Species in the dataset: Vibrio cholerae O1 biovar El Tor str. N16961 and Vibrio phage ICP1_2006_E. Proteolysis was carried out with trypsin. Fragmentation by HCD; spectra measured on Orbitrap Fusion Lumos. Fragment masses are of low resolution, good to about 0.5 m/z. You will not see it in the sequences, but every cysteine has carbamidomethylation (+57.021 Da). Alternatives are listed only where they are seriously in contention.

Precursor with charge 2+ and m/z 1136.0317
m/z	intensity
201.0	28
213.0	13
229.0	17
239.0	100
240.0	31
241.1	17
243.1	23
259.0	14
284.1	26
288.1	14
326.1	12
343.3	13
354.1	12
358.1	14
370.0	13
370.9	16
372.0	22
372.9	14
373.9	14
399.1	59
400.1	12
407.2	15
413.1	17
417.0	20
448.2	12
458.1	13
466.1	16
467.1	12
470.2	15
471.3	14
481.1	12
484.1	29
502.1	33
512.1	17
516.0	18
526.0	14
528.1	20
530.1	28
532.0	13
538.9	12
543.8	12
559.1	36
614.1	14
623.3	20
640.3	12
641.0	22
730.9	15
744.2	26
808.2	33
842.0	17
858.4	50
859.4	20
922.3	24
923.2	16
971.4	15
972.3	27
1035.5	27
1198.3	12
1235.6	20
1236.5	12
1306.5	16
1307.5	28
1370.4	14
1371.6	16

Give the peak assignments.
407.2 = y3+ +M(ox)IK; 623.3 = y5+ +TD; 808.2 = y7+ +GQ; 922.3 = y8+ +N; 1035.5 = y9+ +I; 417.0 = b4+; 530.1 = b5+ +I; 972.3 = b9+; 243.1 = y2-NH3+; 399.1 = b4-H2O+; 512.1 = b5-H2O+; 502.1 = a5+; 400.1 = b4-H2O+ iso1; 923.2 = y8+ iso1

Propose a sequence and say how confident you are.
EGDDIEELATYINGQTDM(ox)IK
Chance of being right: 0.99

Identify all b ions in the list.
b4, b5 and b9.